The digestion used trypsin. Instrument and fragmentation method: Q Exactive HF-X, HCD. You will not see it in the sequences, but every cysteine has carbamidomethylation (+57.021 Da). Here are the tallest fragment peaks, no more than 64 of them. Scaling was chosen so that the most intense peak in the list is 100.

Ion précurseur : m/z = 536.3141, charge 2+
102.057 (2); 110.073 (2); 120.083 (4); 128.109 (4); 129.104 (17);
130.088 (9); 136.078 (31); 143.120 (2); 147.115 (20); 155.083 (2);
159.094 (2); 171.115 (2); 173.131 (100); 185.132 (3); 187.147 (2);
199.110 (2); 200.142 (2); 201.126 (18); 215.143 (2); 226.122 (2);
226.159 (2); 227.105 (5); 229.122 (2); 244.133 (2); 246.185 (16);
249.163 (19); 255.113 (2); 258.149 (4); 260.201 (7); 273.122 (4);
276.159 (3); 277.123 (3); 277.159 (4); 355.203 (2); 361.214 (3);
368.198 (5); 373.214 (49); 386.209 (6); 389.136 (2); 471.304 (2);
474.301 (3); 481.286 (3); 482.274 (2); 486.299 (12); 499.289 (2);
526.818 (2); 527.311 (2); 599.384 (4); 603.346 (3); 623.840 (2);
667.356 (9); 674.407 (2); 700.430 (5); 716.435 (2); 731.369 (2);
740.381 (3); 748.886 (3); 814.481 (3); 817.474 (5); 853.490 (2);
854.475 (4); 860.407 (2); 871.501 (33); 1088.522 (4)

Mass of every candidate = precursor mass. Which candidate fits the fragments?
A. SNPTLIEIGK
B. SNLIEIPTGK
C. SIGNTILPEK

SIGNTILPEK, listed as C.

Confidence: near certain, 99%
Peak annotations: imm. E = 102.057, y1-18 = 129.104, y1-17 = 130.088, internal-IG-28 = 143.120, y1 = 147.115, internal-IG = 171.115, a2 = 173.131, internal-TI-28 = 187.147, internal-PE-28 = 199.110, b2 = 201.126, internal-TI = 215.143, internal-PE = 227.105, internal-GNT-18 = 255.113, b3 = 258.149, internal-GNT = 273.122, y2 = 276.159, y3-18 = 355.203, y3 = 373.214, internal-IGNT = 386.209, y4 = 486.299, prec-18^2 = 527.311, y5 = 599.384, y6 = 700.430, y7 = 814.481, y8-18 = 853.490, y8-17 = 854.475, y8 = 871.501
Probably mixed in: LYSGEDKTIEIDVK/3 at m/z 537.29, with y2 = 246.185, b2 = 277.159, y3 = 361.214, y4 = 474.301, y5 = 603.346, y7 = 817.474